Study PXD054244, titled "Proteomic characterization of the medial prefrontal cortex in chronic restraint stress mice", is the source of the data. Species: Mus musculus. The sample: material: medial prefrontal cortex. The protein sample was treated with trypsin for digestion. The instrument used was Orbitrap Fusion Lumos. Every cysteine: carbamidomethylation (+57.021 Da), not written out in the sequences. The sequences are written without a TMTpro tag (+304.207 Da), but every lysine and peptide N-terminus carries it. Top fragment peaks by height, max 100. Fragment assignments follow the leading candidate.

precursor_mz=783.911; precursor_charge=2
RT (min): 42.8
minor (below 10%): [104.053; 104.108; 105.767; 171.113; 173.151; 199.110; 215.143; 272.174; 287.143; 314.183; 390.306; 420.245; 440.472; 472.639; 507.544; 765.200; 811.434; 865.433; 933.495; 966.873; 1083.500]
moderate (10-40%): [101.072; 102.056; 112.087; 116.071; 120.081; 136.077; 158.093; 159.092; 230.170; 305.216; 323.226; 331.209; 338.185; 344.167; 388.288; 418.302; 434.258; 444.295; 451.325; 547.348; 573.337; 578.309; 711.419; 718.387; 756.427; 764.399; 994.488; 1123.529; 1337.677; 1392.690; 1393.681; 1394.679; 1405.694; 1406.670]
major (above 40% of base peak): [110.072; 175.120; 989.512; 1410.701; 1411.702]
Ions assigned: 175.120 y1 +R | 331.209 y3 +GV | 444.295 y4 +L | 573.337 y5 +E | 989.512 y8 +WTE | 578.309 b3 +SAD | 764.399 b4 +W | 865.433 b5 +T | 994.488 b6 +E | 1123.529 b7 +E | 1392.690 b10 +LGV | 158.093 y1-NH3 | 314.183 y3-NH3 | 102.056 imm. E | 112.087 imm. R-NH3 | 159.092 imm. W | 305.216 tag ion
First choice: SADWTEELGVR
Probability: 0.99
PTMs: only the fixed ones
Intensity explained: 34%
Bonds covered: 7 of 10
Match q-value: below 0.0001
Source protein: Formin-2 (Fmn2, Q9JL04)
Position in protein: 459-469
Observed mass: 1565.807 Da
Residues the ladder does not order: S1-D3, G9-V10